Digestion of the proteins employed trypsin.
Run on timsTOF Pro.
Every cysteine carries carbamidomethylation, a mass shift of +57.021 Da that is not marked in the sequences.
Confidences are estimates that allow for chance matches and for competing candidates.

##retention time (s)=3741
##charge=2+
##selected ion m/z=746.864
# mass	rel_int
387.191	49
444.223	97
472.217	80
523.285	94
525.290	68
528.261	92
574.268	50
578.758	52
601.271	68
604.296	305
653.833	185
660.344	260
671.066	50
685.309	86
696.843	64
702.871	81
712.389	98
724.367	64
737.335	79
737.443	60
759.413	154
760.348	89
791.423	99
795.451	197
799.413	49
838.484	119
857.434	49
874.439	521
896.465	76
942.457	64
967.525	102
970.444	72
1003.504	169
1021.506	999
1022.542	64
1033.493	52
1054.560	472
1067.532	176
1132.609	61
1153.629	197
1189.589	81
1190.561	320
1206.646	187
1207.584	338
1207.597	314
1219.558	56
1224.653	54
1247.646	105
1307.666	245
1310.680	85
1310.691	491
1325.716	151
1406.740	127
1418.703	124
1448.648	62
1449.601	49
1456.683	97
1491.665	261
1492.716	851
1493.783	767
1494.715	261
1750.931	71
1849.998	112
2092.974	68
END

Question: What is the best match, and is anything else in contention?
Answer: GEVWFDVHTFQK
Estimated confidence: near certain
Also possible: nothing close

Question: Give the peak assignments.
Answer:
  523.285 y4
  660.344 y5
  759.413 y6
  874.439 y7
  1021.506 y8
  1207.584 y9
  604.296 y9^2+
  653.833 y10^2+
  472.217 b4
  970.444 b8
  1003.504 y8-H2O
  1190.561 y9-NH3
  601.271 b5-H2O
  444.223 a4
  1492.716 precursor

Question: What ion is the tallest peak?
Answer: The ion at m/z 1021.506 is y8, corresponding to the last 8 residues (FDVHTFQK), charge 1+.